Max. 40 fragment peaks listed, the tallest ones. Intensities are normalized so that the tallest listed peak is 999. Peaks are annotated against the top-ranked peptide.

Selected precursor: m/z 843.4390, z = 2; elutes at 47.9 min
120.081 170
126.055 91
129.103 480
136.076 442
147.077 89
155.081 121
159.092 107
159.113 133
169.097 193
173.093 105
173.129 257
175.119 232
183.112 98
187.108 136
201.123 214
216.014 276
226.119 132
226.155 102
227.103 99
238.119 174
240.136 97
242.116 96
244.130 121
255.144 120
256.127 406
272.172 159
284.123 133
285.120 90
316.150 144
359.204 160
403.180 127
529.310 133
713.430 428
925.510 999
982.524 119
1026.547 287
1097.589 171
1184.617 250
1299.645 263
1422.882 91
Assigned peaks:
m/z 155.081: internal AT-H2O
m/z 159.113: a2
m/z 169.097: b2-H2O
m/z 173.093: internal AT
m/z 173.129: internal SL-CO
m/z 175.119: y1
m/z 183.112: internal SL-H2O
m/z 187.108: b2
m/z 201.123: internal SL
m/z 255.144: y2-NH3
m/z 256.127: b3-H2O
m/z 272.172: y2
m/z 284.123: internal PDA
m/z 316.150: internal SLD
m/z 359.204: y3
m/z 403.180: internal SSLD
m/z 529.310: y5
m/z 713.430: y7
m/z 925.510: y9
m/z 1026.547: y10
m/z 1097.589: y11
m/z 1184.617: y12
m/z 1299.645: y13
Ranked matches:
#1 VSSLDSATPDALAVSPR 0.99
PTMs: none
Elemental formula: C71H120N20O27
Precursor mass error: +0.2 ppm
Intensity explained: 65%
Source protein: BHLH domain-containing protein (CNMCM8927_001742, A0AAN6BLU6)
Measured neutral mass: 1684.863 Da
Order not shown by the fragments: V1-S2, S3-L4, P9-D10, A11-L12, A13-V14

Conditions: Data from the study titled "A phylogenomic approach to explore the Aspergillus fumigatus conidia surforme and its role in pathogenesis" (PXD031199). The digestion used trypsin. For these measurements the instrument was Q Exactive HF.